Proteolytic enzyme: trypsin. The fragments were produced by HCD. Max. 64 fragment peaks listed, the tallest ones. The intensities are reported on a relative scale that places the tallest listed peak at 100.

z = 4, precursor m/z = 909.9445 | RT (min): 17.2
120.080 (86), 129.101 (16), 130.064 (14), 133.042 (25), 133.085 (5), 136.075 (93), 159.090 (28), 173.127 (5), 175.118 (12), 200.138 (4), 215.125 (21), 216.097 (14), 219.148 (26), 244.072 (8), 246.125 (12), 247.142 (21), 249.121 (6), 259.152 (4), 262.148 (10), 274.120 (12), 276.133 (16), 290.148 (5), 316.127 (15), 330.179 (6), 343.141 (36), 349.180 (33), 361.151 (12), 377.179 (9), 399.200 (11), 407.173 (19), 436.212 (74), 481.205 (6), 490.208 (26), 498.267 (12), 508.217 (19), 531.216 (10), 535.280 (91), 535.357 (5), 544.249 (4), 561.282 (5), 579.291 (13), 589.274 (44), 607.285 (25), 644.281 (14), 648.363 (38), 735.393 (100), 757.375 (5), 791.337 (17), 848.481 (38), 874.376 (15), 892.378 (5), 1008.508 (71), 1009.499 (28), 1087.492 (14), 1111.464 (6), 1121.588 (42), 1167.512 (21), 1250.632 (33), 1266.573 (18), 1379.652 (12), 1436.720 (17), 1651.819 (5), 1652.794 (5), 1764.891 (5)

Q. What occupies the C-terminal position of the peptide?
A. R, arginine.

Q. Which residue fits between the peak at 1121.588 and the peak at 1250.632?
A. The step is 129.044; glutamate (E) has residue mass 129.043 and matches it.

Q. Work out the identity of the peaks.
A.
175.118  y1
262.148  y2
349.180  y3
436.212  y4
535.280  y5
648.363  y6
735.393  y7
848.481  y8
1008.508  y9
1121.588  y10
1250.632  y11
1436.720  y12
1651.819  y14
1764.891  y15
247.142  b2
407.173  b3
508.217  b4
607.285  b5
1087.492  b9
490.208  b4-H2O
589.274  b5-H2O
219.148  a2
579.291  a5
216.097  internal SQ
246.125  internal IC(+57.02)-CO
249.121  internal FT
274.120  internal IC(+57.02)
276.133  internal FQ
316.127  internal WE
343.141  internal VC(+57.02)T-H2O
361.151  internal VC(+57.02)T
377.179  internal TFQ
481.205  internal PGYY
531.216  internal SQWE
791.337  internal PGYYYF
120.080  imm F
133.042  imm C(cam)
136.075  imm Y
159.090  imm W

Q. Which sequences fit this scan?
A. FVC(+57.02)TVPGYYYFTFQVLSQWEIC(+57.02)LSIVSSSR [99%]

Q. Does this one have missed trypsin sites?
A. None present.

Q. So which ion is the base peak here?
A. m/z: 735.393 | Ion: y7 | Description: the last 7 residues (SIVSSSR), charge 1+

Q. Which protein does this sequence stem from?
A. Complement C1q subcomponent subunit A (C1QA, P02745), residues 151 to 180.

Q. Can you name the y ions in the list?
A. y1, y2, y3, y4, y5, y6, y7, y8, y9, y10, y11, y12, y14 and y15.